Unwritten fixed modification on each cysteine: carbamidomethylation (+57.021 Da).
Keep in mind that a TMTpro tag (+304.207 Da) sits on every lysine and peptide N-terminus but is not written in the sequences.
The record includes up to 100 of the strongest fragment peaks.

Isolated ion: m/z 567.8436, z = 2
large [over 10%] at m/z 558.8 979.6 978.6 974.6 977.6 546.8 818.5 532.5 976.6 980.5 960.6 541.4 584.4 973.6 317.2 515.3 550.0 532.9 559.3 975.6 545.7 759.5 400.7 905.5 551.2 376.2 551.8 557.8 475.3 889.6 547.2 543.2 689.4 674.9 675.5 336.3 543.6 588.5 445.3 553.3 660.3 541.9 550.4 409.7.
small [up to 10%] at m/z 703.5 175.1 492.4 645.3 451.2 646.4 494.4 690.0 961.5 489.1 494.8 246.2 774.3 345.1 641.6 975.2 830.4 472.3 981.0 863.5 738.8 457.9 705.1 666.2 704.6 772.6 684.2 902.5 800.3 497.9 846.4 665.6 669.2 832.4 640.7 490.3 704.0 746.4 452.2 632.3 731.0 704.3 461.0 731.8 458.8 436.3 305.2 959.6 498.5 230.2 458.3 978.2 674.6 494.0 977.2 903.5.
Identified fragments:
175.1 y1
246.2 y2
317.2 y3
547.2 y5
660.3 y6
759.5 y7
376.2 b1
475.3 b2
588.5 b3
689.4 b4
818.5 b5
889.6 b6
960.6 b7
558.8 parent-18(2+)
961.5 b7 M+1
Match: AVLTEAAR
Confidence in the match: high
Also possible: n/a
Elemental formula: C43[13C]7H88N12[15N]2O15; Calculated mass: 1133.6729 Da; Mass error: -0.2 ppm; Share of listed intensity explained: 23%; Bond coverage: 7 of 7; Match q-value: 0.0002; Organism: Streptomyces formicae

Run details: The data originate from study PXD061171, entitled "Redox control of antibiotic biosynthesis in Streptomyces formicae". This one is from Streptomyces formicae. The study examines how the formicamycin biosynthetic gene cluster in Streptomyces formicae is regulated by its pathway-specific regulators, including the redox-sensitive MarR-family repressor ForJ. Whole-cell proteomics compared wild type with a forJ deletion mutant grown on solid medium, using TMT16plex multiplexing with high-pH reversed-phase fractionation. Conditions of this sample: material: whole-cell biomass; medium: SFM agar; time: 5 days growth. Digested with trypsin. Instrument: Orbitrap Eclipse, CID. Fragment tolerance: 0.5 m/z.